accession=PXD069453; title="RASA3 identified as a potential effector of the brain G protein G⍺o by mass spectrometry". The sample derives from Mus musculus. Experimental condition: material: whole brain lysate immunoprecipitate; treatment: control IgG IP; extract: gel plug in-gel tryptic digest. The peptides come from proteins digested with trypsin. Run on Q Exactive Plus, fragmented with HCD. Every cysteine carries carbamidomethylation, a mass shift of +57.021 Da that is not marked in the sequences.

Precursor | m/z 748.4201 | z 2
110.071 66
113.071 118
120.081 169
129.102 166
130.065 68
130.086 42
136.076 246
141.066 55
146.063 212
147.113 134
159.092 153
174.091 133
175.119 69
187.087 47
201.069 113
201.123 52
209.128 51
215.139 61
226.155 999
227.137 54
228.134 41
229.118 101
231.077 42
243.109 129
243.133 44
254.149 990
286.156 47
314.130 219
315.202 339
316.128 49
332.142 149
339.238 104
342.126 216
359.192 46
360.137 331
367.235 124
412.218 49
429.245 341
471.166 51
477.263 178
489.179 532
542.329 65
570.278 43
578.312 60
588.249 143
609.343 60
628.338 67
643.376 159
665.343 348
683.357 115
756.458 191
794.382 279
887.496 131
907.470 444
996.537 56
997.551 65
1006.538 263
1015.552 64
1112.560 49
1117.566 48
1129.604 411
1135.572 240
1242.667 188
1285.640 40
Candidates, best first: {"[Delta:H(2)C(2)]-NLINQMLTINPAK": 0.90}
Modifications: an acetaldehyde adduct on the N-terminus
Bond coverage: 11 of 12
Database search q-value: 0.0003
Measured neutral mass: 1494.826 Da
Order not fixed by the main ion series: P11-A12
What each peak is:
- y1 +K, 147.113
- y3 +PA, 315.202
- y4 +N, 429.245
- y5 +I, 542.329
- y6 +T, 643.376
- y7 +L, 756.458
- y8 +M, 887.496
- y9 +Q, 1015.552
- y10 +N, 1129.604
- y11 +I, 1242.667
- b1 +[Delta:H(2)C(2)]-N, 141.066
- b2 +L, 254.149
- b3 +I, 367.235
- b5 +NQ, 609.343
- y1-H2O, 129.102
- y1-NH3, 130.086
- y2-NH3, 201.123
- y4-NH3, 412.218
- y9-H2O, 997.551
- y10-NH3, 1112.560
- a1, 113.071
- a2, 226.155
- a3, 339.238
- int(LT), 215.139
- int(IN), 228.134
- int(NQ), 243.109